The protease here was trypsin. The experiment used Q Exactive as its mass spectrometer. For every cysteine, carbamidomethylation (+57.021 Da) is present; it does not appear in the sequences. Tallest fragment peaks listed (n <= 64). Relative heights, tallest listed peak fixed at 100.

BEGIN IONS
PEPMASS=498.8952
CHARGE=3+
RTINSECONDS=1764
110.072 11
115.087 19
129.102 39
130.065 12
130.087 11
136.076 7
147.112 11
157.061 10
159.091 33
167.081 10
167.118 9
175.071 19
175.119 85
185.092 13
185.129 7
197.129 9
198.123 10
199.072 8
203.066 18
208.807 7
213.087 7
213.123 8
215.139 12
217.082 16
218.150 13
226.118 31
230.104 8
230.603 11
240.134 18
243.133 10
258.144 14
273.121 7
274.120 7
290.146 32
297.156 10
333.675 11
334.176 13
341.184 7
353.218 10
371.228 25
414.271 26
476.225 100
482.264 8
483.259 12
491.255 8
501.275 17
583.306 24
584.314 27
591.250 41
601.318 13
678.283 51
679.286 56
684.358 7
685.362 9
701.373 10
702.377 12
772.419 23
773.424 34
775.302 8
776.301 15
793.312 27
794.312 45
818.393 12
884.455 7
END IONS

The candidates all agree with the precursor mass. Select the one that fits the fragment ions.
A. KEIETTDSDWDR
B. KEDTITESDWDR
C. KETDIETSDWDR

A

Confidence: very high
Assigned peaks: y1 175.119; y2 290.146; y3 476.225; y4 591.250; y5 678.283; y6 793.312; b2 258.144; b3 371.228; b5 601.318; y2-NH3 273.121; y3-NH3++ 230.104; y6-H2O 775.302; b2-H2O 240.134; b3-H2O 353.218; b4-H2O 482.264; b5-H2O 583.306; b6-H2O 684.358; int. DS-CO 175.071; int. TD-H2O 199.072; int. DS 203.066; int. EI-CO 215.139; int. TD 217.082; int. EI 243.133; W immonium 159.091